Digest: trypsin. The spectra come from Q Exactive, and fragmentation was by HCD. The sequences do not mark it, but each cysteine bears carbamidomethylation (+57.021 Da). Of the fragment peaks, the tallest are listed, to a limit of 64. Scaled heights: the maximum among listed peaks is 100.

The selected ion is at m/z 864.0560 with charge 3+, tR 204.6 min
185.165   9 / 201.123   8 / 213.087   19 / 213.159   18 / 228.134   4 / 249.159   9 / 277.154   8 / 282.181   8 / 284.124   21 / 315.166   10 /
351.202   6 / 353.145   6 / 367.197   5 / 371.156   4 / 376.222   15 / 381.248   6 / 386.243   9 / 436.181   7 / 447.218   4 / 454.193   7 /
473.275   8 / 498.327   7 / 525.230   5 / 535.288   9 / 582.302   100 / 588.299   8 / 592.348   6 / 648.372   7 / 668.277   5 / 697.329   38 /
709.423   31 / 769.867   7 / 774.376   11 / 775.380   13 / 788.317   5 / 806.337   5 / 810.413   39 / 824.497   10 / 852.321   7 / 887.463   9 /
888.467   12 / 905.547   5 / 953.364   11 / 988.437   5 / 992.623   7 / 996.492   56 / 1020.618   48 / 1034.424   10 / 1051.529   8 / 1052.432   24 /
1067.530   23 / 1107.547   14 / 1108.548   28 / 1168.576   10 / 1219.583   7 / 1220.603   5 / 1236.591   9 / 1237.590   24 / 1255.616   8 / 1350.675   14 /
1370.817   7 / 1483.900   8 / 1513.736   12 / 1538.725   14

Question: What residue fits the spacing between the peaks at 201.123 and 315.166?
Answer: gap=114.043; residue=asparagine (N); residue mass=114.043

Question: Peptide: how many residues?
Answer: The peptide has 23 residues.

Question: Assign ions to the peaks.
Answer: 201.123: b2; 213.087: internal PD; 228.134: internal IN; 284.124: internal PDA; 315.166: b3; 371.156: internal PDAS; 582.302: y4; 697.329: y5; 769.867: y13++; 788.317: b8-H2O; 806.337: b8; 810.413: y6; 953.364: b9; 988.437: b10-CH4SO; 996.492: y7; 1034.424: b10-H2O; 1052.432: b10; 1067.530: y8; 1168.576: y9; 1237.590: y10-H2O; 1255.616: y10; 1538.725: y13

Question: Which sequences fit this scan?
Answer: SINASDM(+15.99)AM(+15.99)VPDASTAWIDPFYR
Confidence: high
Likely co-fragmented peptide: VLYLEGYLWDSPAAK (2+), giving 213.159: b2; 376.222: b3; 588.299: y6; 774.376: y7; 887.463: y8; 1107.547: y10; 1236.591: y11